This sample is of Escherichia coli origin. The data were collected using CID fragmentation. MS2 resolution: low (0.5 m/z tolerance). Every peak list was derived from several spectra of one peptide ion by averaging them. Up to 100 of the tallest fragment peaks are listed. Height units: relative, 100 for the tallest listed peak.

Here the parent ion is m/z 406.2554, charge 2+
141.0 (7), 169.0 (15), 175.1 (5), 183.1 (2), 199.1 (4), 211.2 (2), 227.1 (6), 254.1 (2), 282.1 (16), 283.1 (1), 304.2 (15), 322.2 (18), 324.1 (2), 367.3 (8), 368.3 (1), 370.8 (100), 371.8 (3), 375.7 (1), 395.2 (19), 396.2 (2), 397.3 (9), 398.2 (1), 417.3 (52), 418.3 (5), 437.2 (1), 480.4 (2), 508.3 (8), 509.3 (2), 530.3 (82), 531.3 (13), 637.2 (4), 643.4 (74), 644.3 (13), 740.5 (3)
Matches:
  APIILER (prob. 0.99)
Modifications: none
Theoretical neutral mass: 810.4963 Da
Intensity explained: 95%
Cleavages seen: 6 of 6
Source protein: Elongation factor G (fusA, P0A6M8)
Peaks accounted for:
- 141.0: a2
- 169.0: b2
- 175.1: y1
- 254.1: a3
- 282.1: b3
- 304.2: y2
- 322.2: y5++
- 367.3: a4
- 370.8: y6++
- 395.2: b4
- 396.2: b4 13C
- 397.3: p-H2O++
- 417.3: y3
- 418.3: y3 13C
- 480.4: a5
- 508.3: b5
- 509.3: b5 13C
- 530.3: y4
- 531.3: y4 13C
- 637.2: b6
- 643.4: y5
- 644.3: y5 13C
- 740.5: y6